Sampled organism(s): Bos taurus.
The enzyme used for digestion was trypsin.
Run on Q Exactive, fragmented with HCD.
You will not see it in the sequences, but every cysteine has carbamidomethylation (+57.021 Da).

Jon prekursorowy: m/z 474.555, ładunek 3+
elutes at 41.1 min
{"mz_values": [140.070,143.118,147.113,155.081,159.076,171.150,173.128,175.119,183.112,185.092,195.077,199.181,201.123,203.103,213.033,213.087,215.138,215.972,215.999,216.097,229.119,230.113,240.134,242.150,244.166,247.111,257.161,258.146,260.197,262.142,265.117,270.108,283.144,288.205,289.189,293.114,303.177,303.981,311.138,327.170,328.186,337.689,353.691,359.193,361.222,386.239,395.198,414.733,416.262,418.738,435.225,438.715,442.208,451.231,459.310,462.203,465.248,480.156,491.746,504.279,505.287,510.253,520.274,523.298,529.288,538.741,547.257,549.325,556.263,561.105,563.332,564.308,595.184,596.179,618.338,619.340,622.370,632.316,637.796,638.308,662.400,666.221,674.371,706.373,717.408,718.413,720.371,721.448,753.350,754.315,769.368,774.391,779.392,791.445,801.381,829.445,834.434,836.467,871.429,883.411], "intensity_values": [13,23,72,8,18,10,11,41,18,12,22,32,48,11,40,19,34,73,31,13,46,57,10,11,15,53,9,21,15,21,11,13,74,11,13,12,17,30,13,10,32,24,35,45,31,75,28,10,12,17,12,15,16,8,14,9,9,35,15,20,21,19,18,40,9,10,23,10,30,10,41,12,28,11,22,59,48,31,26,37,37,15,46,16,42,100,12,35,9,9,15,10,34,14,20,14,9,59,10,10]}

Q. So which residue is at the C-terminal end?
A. That is lysine (K).

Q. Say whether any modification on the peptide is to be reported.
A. No, none.

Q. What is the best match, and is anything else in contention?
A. FYEVNHCLPDK
How sure: 99%
Other candidates: n/a

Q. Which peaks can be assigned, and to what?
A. 147.11 (y1), 262.14 (y2), 283.14 (a2), 311.14 (b2), 359.19 (y3), 442.21 (y7²⁺), 491.75 (y8²⁺), 547.26 (y9-H2O²⁺), 556.26 (y9²⁺), 632.32 (y5), 637.80 (y10²⁺), 769.37 (y6), 883.41 (y7)

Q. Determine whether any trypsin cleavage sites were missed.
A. There are none.

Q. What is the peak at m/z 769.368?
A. At m/z 769.368 the ion is y6, which denotes the last 6 residues (HCLPDK), charge 1+.

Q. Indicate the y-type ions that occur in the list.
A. y1, y2, y3, y5, y6, y7, y8, y9 and y10.

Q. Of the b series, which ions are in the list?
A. b2.